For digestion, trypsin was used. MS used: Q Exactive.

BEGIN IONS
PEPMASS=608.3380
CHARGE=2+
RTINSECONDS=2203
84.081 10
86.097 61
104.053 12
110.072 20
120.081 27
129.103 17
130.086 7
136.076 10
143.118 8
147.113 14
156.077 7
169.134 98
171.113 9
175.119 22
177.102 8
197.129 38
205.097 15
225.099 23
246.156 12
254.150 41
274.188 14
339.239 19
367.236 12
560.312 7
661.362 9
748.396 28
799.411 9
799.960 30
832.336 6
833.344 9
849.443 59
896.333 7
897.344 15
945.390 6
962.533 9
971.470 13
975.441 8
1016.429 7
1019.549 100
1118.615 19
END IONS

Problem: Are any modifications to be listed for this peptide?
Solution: The answer is no.

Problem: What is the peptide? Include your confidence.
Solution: PVGLTSTQAVSR (very strong, 99%)

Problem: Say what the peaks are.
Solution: 86.097 -> imm. L/I; 143.118 -> int. GL-CO; 169.134 -> a2; 171.113 -> int. GL; 175.119 -> y1; 197.129 -> b2; 254.150 -> b3; 339.239 -> a4; 367.236 -> b4; 560.312 -> y5; 661.362 -> y6; 748.396 -> y7; 849.443 -> y8; 962.533 -> y9; 1019.549 -> y10; 1118.615 -> y11

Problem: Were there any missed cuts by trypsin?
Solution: No.

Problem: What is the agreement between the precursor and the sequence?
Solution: Error in ppm: -0.4 (calculated m/z 608.3382).

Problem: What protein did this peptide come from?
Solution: tRNA pseudouridine synthase B (truB, A0ABX6EJX5, Methylocystis rosea), residues 20 to 31.